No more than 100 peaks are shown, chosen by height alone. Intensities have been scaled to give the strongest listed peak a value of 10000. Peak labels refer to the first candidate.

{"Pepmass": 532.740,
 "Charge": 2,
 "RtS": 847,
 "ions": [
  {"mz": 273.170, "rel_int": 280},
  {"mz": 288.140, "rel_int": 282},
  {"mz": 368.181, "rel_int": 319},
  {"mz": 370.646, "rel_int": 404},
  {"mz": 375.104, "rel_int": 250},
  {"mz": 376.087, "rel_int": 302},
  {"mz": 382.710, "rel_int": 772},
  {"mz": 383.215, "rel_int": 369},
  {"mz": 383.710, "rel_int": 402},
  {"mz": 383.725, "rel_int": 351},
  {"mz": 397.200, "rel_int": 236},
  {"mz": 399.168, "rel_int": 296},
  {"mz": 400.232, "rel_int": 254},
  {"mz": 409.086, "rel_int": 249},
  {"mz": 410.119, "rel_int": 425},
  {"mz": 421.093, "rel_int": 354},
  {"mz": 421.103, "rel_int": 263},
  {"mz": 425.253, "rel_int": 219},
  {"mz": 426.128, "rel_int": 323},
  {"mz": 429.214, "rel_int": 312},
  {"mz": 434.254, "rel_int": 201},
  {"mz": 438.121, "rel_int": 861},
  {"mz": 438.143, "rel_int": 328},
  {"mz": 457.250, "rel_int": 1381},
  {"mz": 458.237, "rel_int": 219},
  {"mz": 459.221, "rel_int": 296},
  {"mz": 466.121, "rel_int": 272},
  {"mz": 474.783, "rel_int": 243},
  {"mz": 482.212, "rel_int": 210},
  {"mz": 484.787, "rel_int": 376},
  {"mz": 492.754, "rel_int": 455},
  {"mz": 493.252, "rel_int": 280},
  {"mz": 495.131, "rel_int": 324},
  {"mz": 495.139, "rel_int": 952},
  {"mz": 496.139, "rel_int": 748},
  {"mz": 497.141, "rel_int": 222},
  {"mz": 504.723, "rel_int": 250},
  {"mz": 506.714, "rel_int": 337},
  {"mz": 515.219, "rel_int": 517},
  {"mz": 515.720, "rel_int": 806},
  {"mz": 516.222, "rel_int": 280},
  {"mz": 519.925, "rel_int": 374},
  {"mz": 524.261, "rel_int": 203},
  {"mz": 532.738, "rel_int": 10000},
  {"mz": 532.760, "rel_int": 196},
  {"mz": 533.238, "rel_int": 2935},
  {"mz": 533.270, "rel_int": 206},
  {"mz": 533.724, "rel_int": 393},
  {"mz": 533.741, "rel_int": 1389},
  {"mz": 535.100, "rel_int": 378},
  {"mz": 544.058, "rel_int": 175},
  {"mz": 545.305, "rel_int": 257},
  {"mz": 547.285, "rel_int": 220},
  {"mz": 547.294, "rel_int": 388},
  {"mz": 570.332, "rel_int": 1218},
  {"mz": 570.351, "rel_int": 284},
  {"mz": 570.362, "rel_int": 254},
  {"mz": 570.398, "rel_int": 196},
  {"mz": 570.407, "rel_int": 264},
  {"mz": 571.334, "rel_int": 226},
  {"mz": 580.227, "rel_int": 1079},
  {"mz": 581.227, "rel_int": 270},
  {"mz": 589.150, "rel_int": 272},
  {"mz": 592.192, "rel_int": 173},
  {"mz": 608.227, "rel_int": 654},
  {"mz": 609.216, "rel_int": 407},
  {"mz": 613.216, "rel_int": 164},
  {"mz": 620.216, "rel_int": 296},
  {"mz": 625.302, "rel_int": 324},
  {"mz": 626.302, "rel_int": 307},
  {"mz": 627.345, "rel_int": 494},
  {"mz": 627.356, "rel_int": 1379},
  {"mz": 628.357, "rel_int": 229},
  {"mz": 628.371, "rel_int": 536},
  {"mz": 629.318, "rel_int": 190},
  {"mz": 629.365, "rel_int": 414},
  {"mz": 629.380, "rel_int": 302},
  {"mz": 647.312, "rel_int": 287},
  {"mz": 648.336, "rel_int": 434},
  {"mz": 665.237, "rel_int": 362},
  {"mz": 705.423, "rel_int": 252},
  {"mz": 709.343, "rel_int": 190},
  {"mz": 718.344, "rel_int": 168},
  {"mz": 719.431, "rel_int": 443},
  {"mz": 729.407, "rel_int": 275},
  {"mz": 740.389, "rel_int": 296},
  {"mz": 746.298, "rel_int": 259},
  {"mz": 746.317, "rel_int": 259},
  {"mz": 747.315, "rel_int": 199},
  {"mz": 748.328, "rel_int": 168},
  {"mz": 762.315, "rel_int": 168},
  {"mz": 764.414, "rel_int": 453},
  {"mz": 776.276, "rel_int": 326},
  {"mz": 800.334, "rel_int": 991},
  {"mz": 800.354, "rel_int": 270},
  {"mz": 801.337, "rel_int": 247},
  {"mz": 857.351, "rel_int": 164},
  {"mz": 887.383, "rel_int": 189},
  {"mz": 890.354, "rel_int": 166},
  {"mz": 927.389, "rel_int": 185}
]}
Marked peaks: y3 (400.23), y4 (457.25), y5 (570.33), y6 (627.36), y7 (764.41), y7^2 (382.71), b3 (438.12), b4 (495.14), b5 (608.23), b6 (665.24), b8 (890.35), a3 (410.12), a5 (580.23), precursor^2 (532.74), y7^2 M+1 (383.22), precursor^2 M+1 (533.24), precursor^2 M+2 (533.74), a5 M+1 (581.23), y6 M+1 (628.36)
Assignment: GY(ph)HGLGPQR
Reliability: 99%
Molecular formula: C43H66N15O15P
Calculated mass: 1063.4600 Da
Matched intensity: 50%
Species: Homo sapiens
Neutral mass: 1063.465 Da

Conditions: Sample: Homo sapiens. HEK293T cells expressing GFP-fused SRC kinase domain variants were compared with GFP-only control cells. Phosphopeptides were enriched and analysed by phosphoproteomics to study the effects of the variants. Digestion enzyme: trypsin.